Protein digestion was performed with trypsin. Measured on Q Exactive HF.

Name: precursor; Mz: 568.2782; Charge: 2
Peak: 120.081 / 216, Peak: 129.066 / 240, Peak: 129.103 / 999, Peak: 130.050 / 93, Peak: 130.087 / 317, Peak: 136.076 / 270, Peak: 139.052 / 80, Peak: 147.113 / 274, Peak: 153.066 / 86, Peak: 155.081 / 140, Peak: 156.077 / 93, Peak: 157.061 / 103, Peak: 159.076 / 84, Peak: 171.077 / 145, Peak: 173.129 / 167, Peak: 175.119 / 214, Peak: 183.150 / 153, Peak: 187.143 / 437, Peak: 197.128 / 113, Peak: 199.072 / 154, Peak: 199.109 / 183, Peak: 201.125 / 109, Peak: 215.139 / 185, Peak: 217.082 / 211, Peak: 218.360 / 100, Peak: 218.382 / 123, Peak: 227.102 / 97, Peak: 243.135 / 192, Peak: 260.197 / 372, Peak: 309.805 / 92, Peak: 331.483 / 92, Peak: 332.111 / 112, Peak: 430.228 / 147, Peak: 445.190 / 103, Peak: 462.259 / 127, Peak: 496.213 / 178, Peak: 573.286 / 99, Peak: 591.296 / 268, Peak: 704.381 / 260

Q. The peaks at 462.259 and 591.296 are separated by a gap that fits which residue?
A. The gap is 129.037, which matches glutamate (E), residue mass 129.043.

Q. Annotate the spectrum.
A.
* 129.07 = b2+
* 129.10 = y1-H2O+
* 130.09 = y1-NH3+
* 147.11 = y1+
* 260.20 = y2+
* 332.11 = internal-ESD
* 445.19 = internal-LESD
* 462.26 = y4+
* 573.29 = y5-H2O+
* 591.30 = y5+
* 704.38 = y6+

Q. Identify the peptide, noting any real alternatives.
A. AGSSELESDIK
Probability correct: 99%

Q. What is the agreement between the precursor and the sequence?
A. Referenced to the computed m/z of 568.2775, the error is +1.2 ppm.

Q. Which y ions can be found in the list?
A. y1, y2, y4, y5 and y6.

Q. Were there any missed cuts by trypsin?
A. No site was missed.